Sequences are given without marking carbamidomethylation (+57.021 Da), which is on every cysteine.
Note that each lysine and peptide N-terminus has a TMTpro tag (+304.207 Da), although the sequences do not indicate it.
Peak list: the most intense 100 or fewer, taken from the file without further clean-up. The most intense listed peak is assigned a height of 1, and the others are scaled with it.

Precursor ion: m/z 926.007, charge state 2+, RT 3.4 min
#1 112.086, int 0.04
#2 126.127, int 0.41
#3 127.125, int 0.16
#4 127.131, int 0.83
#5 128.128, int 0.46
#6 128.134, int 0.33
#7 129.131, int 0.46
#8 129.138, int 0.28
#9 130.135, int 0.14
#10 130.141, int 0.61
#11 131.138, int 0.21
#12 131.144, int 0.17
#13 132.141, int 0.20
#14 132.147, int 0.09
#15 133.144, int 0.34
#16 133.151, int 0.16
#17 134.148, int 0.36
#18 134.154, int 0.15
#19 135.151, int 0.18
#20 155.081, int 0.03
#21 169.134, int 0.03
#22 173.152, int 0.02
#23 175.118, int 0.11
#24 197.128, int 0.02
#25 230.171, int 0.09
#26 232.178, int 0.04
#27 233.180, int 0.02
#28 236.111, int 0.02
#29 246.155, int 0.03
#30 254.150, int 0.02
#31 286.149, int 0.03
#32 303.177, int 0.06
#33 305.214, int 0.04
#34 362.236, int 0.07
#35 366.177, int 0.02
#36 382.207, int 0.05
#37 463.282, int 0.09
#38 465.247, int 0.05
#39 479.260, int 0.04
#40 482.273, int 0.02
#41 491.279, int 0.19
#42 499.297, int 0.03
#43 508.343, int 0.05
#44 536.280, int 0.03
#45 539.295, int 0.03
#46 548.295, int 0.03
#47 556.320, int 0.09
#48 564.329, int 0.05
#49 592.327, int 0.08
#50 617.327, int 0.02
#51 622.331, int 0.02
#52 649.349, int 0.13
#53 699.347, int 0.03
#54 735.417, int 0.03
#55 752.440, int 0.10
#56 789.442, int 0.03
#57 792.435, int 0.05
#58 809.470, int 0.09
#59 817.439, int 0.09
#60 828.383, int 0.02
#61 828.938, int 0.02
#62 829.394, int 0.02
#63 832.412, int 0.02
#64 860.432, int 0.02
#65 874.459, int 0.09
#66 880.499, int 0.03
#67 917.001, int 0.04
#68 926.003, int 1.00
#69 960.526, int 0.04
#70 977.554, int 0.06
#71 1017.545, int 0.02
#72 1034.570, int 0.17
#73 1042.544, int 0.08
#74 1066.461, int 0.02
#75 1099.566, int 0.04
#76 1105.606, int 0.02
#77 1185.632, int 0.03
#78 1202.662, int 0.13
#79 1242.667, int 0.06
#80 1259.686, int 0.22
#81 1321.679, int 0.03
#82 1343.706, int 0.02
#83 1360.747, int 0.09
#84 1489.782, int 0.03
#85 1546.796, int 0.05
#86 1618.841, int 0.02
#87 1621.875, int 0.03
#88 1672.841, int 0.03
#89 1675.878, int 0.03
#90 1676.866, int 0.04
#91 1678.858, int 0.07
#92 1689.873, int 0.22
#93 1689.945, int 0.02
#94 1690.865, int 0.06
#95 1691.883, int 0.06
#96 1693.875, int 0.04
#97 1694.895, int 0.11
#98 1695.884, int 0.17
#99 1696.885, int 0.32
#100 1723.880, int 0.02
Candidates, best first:
1. GETGPAGPAGPVGPVGAR - confident, 99%
Mods: only the fixed ones
Molecular formula: C74[13C]7H132N22[15N]2O25
Calculated mass: 1849.9971 Da
Bond coverage: 15 of 17
Protein match: Collagen alpha-1(I) chain (COL1A1, P02452)
Position in protein: 1067-1084
Residues whose order the peaks leave open: P11-V12, P14-V15
Annotation:
* 926.00 = precursor 2+
* 127.13 = tag reporter
* 130.14 = tag reporter
* 129.13 = tag reporter
* 128.13 = tag reporter
* 126.13 = tag reporter
* 134.15 = tag reporter
* 133.14 = tag reporter
* 128.13 = tag reporter
* 129.14 = tag reporter
* 1259.69 = y15
* 131.14 = tag reporter
* 132.14 = tag reporter
* 491.28 = b2
* 135.15 = tag reporter
* 131.14 = tag reporter
* 1034.57 = y12
* 127.13 = tag reporter
* 133.15 = tag reporter
* 134.15 = tag reporter
* 130.14 = tag reporter
* 649.35 = b4
* 1202.66 = y14
* 175.12 = y1
* 752.44 = y8
* 817.44 = b6
* 1360.75 = y16
* 556.32 = y6
* 874.46 = b7
* 809.47 = y9
* 463.28 = a2
* 132.15 = tag reporter
* 1042.54 = b9
* 592.33 = b3
* 362.24 = b1
* 1242.67 = y15-NH3
* 303.18 = y3
* 977.55 = y11
* 792.44 = y9-NH3
* 564.33 = a3
* 917.00 = precursor-H2O 2+
* 1676.87 = b17
* 305.21 = intact tag
* 112.09 = imm. R-NH3
* 1099.57 = b10
* 479.26 = internal-PAGPVG
* 960.53 = y11-NH3
* 499.30 = y5
* 735.42 = y8-NH3
* 539.30 = y6-NH3
* 880.50 = y10
* 1185.63 = y14-NH3
* 155.08 = internal-GP
* 169.13 = internal-PV-CO
* 286.15 = y3-NH3
* 1489.78 = y17
* 246.16 = y2
* 789.44 = a6
* 482.27 = y5-NH3
* 1105.61 = y13
* 1343.71 = y16-NH3
* 197.13 = internal-PV
* 1017.55 = y12-NH3
* 254.15 = internal-GPV

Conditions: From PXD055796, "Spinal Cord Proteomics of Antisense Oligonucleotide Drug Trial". The sample was prepared from Homo sapiens. Sample details: run type: fraction series; material: spinal cord tissue; extract: high-pH reversed-phase peptide fraction; fraction: 62. Digestion was done with trypsin. Fragmentation was carried out by HCD, with Orbitrap Astral as the instrument.